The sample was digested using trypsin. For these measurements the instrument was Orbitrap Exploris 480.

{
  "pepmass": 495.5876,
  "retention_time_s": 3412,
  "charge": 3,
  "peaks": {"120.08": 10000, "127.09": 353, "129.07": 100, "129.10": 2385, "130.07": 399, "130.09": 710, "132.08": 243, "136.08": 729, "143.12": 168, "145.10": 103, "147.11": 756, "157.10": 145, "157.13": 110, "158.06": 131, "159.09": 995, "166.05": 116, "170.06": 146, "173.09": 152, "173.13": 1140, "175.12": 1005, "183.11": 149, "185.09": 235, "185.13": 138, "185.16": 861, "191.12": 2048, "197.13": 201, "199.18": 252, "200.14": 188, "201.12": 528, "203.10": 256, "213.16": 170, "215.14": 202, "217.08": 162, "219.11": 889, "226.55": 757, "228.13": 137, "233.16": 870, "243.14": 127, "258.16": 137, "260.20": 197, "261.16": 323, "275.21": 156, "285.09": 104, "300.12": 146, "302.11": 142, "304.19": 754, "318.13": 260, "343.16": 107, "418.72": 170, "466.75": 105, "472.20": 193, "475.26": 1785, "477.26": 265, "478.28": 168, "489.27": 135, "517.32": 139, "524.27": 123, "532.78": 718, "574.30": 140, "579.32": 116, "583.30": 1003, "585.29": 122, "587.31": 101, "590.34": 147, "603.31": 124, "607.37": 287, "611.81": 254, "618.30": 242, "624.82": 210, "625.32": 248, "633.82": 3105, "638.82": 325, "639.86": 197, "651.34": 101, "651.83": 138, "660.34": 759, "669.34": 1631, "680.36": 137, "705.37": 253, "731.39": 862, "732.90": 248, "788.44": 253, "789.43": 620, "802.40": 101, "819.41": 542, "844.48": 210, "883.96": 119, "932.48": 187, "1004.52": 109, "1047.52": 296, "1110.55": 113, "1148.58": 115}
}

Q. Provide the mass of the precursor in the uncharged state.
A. A neutral mass of 1483.741 Da follows from (m/z − 1.00728) × 3.

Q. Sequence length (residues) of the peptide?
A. A total of 12 residues.

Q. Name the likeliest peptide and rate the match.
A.
1) FATTDLNDLYRR: confident, 99%

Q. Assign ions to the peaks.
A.
120.08 immonium F
633.82 y10++
191.12 a2+
475.26 y7++
669.34 y11++
175.12 y1+
583.30 y9++
219.11 b2+
660.34 y11-H2O++
304.19 y4++
136.08 immonium Y
532.78 y8++
819.41 y6-NH3+
1047.52 y8-NH3+
607.37 y4+
477.26 y3-NH3+
318.13 int(TTD)
203.10 int(TT)
705.37 y5-NH3+
625.32 y10-H2O++ isotope
185.09 int(TT-H2O)
624.82 y10-H2O++
200.14 int(LN-CO)
418.72 y6++
217.08 int(TD)
173.09 int(AT)
590.34 y4-NH3+
300.12 int(TTD-H2O)
574.30 y9-H2O++
228.13 int(LN)
524.27 y8-NH3++
1148.58 y9-NH3+
343.16 int(DLN)
466.75 y7-NH3++
145.10 int(AT-CO)

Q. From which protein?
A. DNA-directed RNA polymerase subunit beta' (rpoC, H9UF08), residues 543 to 554.

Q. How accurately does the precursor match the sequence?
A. Theory gives m/z 495.5879; the error is then -0.7 ppm.

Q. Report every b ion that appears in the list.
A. b2.

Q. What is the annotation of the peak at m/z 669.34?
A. The signal at m/z 669.34 corresponds to y11++, namely the last 11 residues (ATTDLNDLYRR), charge 2+.